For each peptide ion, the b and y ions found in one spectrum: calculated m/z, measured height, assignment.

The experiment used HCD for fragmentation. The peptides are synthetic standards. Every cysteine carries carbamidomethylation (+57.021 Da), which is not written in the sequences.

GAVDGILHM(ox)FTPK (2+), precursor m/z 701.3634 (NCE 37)
[244.166, 100.00] "y2",
[147.113, 23.00] "y1",
[776.376, 23.00] "y6",
[889.460, 20.00] "y7",
[129.066, 16.00] "b2",
[228.134, 16.00] "b3",
[345.213, 16.00] "y3",
[639.317, 14.00] "y5",
[343.161, 12.00] "b4",
[1174.593, 12.00] "y10",
[763.410, 11.00] "b8",
[492.282, 9.00] "y4",
[388.692, 8.00] "y6(2+)",
[400.183, 7.00] "b5",
[445.234, 7.00] "y7(2+)",
[513.267, 7.00] "b6",
[530.286, 7.00] "y9(2+)",
[1059.566, 7.00] "y9",
[587.800, 5.00] "y10(2+)",
[910.445, 5.00] "b9",
[626.351, 3.00] "b7",
[1002.544, 3.00] "y8",
[1057.514, 3.00] "b10",
[1158.561, 3.00] "b11",
[637.334, 2.00] "y11(2+)"

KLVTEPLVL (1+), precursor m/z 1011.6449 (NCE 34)
[571.345, 100.00] "b5",
[441.307, 42.99] "y4",
[880.550, 35.01] "b8",
[341.255, 32.01] "b3",
[781.482, 24.00] "b7",
[442.302, 14.00] "b4",
[231.170, 13.00] "y2",
[668.398, 9.00] "b6",
[242.186, 8.00] "b2",
[570.350, 4.00] "y5",
[344.254, 3.00] "y3"

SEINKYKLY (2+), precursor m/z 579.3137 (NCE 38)
[217.082, 100.00] "b2",
[182.081, 33.01] "y1",
[423.260, 20.00] "y3",
[295.165, 17.00] "y2",
[735.367, 13.00] "b6",
[330.166, 9.00] "b3",
[586.324, 9.00] "y4",
[714.419, 8.00] "y5",
[828.461, 8.00] "y6",
[444.209, 5.00] "b4",
[414.734, 4.00] "y6(2+)",
[488.777, 4.00] "b8(2+)",
[471.276, 3.00] "y7(2+)",
[572.304, 3.00] "b5",
[941.545, 3.00] "y7",
[863.462, 2.00] "b7"

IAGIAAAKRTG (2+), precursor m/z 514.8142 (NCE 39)
[674.394, 100.00] "y7",
[242.150, 71.00] "b3",
[603.357, 47.00] "y6",
[844.500, 46.00] "y9",
[185.128, 34.01] "b2",
[532.320, 26.00] "y5",
[337.701, 24.00] "y7(2+)",
[915.537, 23.00] "y10",
[458.272, 17.00] "y10(2+)",
[422.754, 15.00] "y9(2+)",
[461.283, 11.00] "y4",
[333.188, 7.00] "y3",
[302.182, 6.00] "y6(2+)",
[394.243, 6.00] "y8(2+)",
[787.478, 6.00] "y8",
[266.664, 3.00] "y5(2+)",
[355.234, 3.00] "b4"

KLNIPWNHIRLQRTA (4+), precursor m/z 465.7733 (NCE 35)
[696.386, 100.00] "y11(2+)",
[554.820, 87.01] "y9(2+)",
[464.593, 54.00] "y11(3+)",
[497.799, 50.00] "y8(2+)",
[159.092, 49.00] "W immonium",
[647.860, 45.00] "y10(2+)",
[429.269, 25.00] "y7(2+)",
[469.313, 23.00] "b4",
[332.202, 16.00] "y8(3+)",
[356.229, 16.00] "b3",
[566.366, 8.00] "b5",
[752.928, 6.00] "y12(2+)",
[242.186, 5.00] "b2",
[372.727, 5.00] "y6(2+)",
[809.950, 5.00] "y13(2+)",
[502.277, 4.00] "b8(2+)",
[191.103, 3.00] "y2",
[335.187, 3.00] "b8(3+)",
[370.216, 3.00] "y9(3+)",
[588.346, 3.00] "y5",
[432.242, 2.00] "y10(3+)",
[475.262, 2.00] "y4",
[744.448, 2.00] "y6",
[347.204, 1.00] "y3",
[577.997, 1.00] "y14(3+)",
[752.445, 1.00] "b6"

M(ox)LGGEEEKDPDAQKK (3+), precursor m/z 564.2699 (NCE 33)
[715.842, 100.00] "y13(2+)",
[686.383, 54.98] "y6",
[343.695, 28.00] "y6(2+)",
[772.384, 18.99] "y14(2+)",
[801.410, 17.00] "y7",
[474.303, 16.00] "y4",
[261.127, 15.00] "b2",
[147.113, 11.00] "y1",
[275.208, 9.00] "y2",
[529.777, 7.00] "y9(2+)",
[465.256, 5.00] "y8(2+)",
[589.330, 5.00] "y5",
[594.299, 5.00] "y10(2+)",
[929.505, 5.00] "y8",
[318.148, 4.00] "b3",
[401.209, 4.00] "y7(2+)",
[503.213, 3.00] "b9(2+)",
[658.820, 3.00] "y11(2+)",
[1005.419, 3.00] "b9",
[403.266, 2.00] "y3",
[504.212, 2.00] "b5",
[1058.548, 2.00] "y9",
[375.170, 1.00] "b4",
[633.255, 1.00] "b6"

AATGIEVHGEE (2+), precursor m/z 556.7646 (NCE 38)
[471.183, 100.00] "y4",
[143.081, 45.00] "b2",
[699.294, 36.01] "y6",
[869.400, 27.00] "y8",
[570.252, 26.00] "y5",
[148.060, 22.00] "y1",
[812.378, 11.00] "y7",
[244.129, 10.00] "b3",
[970.448, 10.00] "y9",
[301.151, 5.00] "b4",
[334.124, 4.00] "y3",
[406.693, 4.00] "y7(2+)",
[1041.485, 1.00] "y10"

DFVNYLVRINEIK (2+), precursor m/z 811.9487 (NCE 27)
[754.435, 100.00] "y12(2+)",
[260.197, 79.98] "y2",
[263.103, 79.98] "b2",
[1363.700, 79.98] "b11",
[680.901, 60.01] "y11(2+)",
[147.113, 39.99] "y1",
[362.171, 39.99] "b3",
[631.367, 39.99] "y10(2+)",
[682.354, 39.99] "b11(2+)",
[772.468, 39.99] "y6",
[871.536, 39.99] "y7",
[984.620, 39.99] "y8",
[1261.726, 39.99] "y10",
[1476.785, 39.99] "b12",
[639.277, 20.00] "b5",
[1147.683, 20.00] "y9"

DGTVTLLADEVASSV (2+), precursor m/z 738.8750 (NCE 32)
[205.118, 100.00] "y2",
[274.103, 60.99] "b3",
[292.150, 29.00] "y3",
[118.086, 28.00] "y1",
[1015.494, 24.00] "b10",
[587.304, 22.00] "b6",
[474.219, 20.00] "b5",
[700.388, 18.99] "b7",
[363.187, 12.00] "y4",
[771.425, 11.00] "b8",
[886.452, 11.00] "b9",
[373.172, 9.00] "b4",
[1114.563, 8.00] "b11",
[462.256, 7.00] "y5",
[591.298, 6.00] "y6"

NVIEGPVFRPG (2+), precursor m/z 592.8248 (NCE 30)
[729.404, 100.00] "y7",
[214.119, 98.00] "b2",
[858.447, 97.02] "y8",
[971.531, 93.02] "y9",
[672.383, 39.99] "y6",
[327.203, 33.01] "b3",
[476.262, 11.00] "y4",
[329.193, 7.00] "y3",
[173.092, 6.00] "y2",
[456.245, 6.00] "b4",
[365.206, 5.00] "y7(2+)",
[486.269, 5.00] "y9(2+)",
[336.695, 4.00] "y6(2+)",
[513.267, 3.00] "b5",
[575.330, 3.00] "y5",
[1012.557, 2.00] "b9"